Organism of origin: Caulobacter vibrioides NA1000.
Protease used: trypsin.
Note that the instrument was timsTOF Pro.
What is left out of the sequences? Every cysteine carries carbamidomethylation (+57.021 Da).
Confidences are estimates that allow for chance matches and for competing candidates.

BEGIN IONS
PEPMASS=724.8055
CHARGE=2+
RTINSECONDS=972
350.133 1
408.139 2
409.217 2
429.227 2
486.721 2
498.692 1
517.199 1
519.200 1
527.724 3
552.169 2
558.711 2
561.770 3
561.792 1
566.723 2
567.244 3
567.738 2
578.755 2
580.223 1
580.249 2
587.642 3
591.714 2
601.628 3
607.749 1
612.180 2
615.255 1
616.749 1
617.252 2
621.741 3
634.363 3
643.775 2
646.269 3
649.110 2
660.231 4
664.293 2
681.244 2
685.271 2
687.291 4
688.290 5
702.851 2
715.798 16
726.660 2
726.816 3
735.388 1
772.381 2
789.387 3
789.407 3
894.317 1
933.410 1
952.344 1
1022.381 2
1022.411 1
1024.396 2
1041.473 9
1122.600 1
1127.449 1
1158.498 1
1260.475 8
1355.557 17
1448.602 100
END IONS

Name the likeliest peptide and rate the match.
YEDHDAYGAHTLG
Estimated confidence: 0.99

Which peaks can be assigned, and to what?
350.13 (internal-DAY); 408.14 (b3); 409.22 (y4-H2O); 578.76 (y11^2); 580.22 (b10^2); 621.74 (b11-H2O^2); 660.23 (b5); 687.29 (b12^2); 715.80 (precursor-H2O^2); 789.39 (y8); 894.32 (b7); 1022.38 (b9); 1041.47 (y10); 1260.48 (b11); 1355.56 (b12-H2O); 1448.60 (precursor)